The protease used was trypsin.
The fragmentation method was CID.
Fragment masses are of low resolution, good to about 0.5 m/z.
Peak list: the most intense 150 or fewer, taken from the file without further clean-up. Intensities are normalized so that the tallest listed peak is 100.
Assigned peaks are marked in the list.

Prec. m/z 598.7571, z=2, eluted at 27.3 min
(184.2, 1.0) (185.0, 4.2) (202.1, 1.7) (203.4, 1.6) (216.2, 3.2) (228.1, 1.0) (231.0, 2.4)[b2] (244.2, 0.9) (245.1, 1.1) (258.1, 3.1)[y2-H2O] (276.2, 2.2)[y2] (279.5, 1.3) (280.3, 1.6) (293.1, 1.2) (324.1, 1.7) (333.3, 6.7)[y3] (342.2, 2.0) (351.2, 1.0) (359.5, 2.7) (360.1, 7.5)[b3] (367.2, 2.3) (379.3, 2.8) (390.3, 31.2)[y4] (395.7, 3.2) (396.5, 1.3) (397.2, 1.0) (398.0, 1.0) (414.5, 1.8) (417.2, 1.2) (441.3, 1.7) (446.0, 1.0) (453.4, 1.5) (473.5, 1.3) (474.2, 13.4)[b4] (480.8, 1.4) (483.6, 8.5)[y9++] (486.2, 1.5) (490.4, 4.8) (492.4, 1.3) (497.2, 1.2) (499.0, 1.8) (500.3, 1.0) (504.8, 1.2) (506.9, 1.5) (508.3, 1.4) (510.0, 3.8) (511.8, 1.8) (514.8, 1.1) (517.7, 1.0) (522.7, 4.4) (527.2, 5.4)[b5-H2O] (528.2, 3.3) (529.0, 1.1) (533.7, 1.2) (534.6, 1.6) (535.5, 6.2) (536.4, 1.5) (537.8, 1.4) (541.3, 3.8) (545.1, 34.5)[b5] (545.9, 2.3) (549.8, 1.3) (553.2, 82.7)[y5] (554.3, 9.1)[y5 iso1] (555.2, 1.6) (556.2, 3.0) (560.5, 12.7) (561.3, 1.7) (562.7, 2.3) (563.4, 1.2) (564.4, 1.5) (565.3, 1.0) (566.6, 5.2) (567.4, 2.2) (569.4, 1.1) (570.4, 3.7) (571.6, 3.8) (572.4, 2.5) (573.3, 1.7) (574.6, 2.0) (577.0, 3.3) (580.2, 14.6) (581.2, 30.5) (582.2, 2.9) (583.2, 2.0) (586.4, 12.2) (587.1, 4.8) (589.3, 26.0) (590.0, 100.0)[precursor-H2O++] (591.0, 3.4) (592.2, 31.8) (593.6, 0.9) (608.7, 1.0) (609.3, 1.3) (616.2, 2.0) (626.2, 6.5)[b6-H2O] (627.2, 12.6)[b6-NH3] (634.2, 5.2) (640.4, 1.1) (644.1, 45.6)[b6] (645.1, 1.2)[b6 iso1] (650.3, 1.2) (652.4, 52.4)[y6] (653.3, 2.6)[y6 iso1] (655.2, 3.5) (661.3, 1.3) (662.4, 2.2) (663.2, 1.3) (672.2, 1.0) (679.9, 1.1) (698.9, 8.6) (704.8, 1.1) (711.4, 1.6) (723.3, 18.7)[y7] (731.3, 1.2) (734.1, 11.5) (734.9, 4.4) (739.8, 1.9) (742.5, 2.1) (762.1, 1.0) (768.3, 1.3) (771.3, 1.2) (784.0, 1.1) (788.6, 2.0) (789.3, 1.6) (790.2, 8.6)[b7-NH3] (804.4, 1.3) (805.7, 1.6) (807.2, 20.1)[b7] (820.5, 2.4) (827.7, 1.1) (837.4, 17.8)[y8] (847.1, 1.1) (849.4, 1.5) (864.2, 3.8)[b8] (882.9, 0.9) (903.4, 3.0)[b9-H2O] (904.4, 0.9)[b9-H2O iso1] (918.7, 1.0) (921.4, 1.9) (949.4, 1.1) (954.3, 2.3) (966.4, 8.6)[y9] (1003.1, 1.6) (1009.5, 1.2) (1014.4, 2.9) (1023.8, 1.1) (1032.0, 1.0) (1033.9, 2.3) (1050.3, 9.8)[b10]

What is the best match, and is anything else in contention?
{"DDENAVYGGEK": "99%"}

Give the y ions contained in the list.
y2, y3, y4, y5, y6, y7, y8 and y9.

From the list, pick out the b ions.
b2, b3, b4, b5, b6, b7, b8 and b10.